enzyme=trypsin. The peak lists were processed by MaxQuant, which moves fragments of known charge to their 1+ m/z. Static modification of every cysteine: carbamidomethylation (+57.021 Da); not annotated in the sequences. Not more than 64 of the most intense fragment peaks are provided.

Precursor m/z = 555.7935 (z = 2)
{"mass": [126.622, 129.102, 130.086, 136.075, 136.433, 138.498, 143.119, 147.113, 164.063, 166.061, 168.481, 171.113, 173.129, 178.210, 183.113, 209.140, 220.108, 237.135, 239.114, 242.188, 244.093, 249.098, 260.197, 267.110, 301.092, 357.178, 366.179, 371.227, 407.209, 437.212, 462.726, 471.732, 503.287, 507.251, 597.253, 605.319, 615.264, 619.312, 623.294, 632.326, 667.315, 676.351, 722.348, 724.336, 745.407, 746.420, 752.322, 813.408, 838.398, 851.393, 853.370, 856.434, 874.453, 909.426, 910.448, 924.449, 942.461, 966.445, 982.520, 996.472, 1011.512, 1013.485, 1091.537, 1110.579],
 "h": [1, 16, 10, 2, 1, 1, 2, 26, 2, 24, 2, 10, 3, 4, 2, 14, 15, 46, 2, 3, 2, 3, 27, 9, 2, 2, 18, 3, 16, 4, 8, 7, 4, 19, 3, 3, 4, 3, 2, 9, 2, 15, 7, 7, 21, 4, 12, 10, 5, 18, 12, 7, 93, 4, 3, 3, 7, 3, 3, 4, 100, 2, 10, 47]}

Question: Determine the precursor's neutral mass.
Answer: Result 1109.572 Da; calc: (m/z − 1.00728) × 2.

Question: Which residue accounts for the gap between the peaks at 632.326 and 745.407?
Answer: Taking the difference yields 113.081, in agreement with leucine or isoleucine (L/I), residue mass 113.084.

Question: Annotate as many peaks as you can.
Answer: 147.113 y1 | 260.197 y2 | 503.287 y4 | 632.326 y5 | 745.407 y6 | 874.453 y7 | 1011.512 y8 | 237.135 b2 | 366.179 b3 | 722.348 b6 | 851.393 b7 | 129.102 y1-H2O | 130.086 y1-NH3 | 242.188 y2-H2O | 371.227 y3-H2O | 209.140 a2 | 1110.579 precursor | 239.114 internal HE-CO | 244.093 internal EN | 249.098 internal HE-H2O | 267.110 internal HE | 357.178 internal LEN

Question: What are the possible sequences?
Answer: VHELENELK
Probability: 99%
Runners-up: none found

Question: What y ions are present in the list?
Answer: y1, y2, y4, y5, y6, y7 and y8.

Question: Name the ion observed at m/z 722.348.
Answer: The m/z 722.348 peak is b6, meaning the first 6 residues (VHELEN), charge 1+.

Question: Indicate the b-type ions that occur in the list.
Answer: b2, b3, b6 and b7.

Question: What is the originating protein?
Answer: Golgin subfamily A member 2 (LOC113501252, A0A7E5WBU3, Trichoplusia ni), residues 141 to 149.